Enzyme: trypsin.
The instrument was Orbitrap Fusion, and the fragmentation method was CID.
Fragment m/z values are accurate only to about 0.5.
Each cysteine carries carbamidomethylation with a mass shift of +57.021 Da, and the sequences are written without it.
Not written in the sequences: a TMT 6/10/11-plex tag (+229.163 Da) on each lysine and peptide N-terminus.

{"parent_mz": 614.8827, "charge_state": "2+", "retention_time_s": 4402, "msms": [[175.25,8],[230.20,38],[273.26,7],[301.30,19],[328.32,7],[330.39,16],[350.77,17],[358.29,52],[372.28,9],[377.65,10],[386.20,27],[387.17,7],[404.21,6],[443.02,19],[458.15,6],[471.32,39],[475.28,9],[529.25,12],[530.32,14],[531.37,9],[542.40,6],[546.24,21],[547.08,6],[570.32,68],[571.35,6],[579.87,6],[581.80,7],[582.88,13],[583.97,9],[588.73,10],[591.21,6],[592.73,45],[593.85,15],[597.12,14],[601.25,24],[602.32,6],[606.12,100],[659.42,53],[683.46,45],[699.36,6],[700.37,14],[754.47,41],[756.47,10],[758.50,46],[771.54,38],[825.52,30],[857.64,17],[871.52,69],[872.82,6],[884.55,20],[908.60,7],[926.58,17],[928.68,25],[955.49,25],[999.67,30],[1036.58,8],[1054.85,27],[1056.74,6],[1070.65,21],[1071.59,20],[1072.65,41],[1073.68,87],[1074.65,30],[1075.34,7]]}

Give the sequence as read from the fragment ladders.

The precursor m/z of 614.8827 at charge 2+ translates to a neutral mass of 1227.751 Da.

Reading from the C-terminal end, the y series starts at water plus a proton (19.018):
y1 175.25: +156.23 = R
y3 404.21: +228.96 = a gap (could be D + N, or Q + T, in either order)
y4 475.28: +71.07 = A
y5 546.24: +70.96 = A
y6 659.42: +113.18 = L/I
y7 758.50: +99.08 = V
y8 871.52: +113.02 = L/I
What is left from the last y ion to MH+: 357.24 = Q with the terminal +229.16

b fragments, read from the N-terminus, starting with one proton (1.007):
b1 358.29: +357.28 = Q with the terminal +229.16
b2 471.32: +113.03 = L/I
b3 570.32: +99.00 = V
b4 683.46: +113.14 = L/I
b5 754.47: +71.01 = A
b6 825.52: +71.05 = A
b7 926.58: +101.06 = T
MH+ minus water minus the last b ion: 284.17 = a gap (could be F + H, or H + M(+15.99), or Q + R, in either order)

Joining the ladders at b 926.58 and y 175.25: 127.94 = Q

Calculated mass 1227.750 Da; matched peptide QLVIAATQR. Telling L from I takes more than these masses.

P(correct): 0.99
Labelled peaks: y1 at 175.25, b1 at 358.29, y3-H2O at 386.20, y3 at 404.21, y4-NH3 at 458.15, b2 at 471.32, y4 at 475.28, y5-NH3 at 529.25, a3 at 542.40, y5 at 546.24, y5 M+1 at 547.08, b3 at 570.32, b3 M+1 at 571.35, parent-H2O++ at 606.12, y6 at 659.42, b4 at 683.46, b5 at 754.47, y7 at 758.50, b6 at 825.52, y8 at 871.52, b7-H2O at 908.60, b7 at 926.58, b8-H2O at 1036.58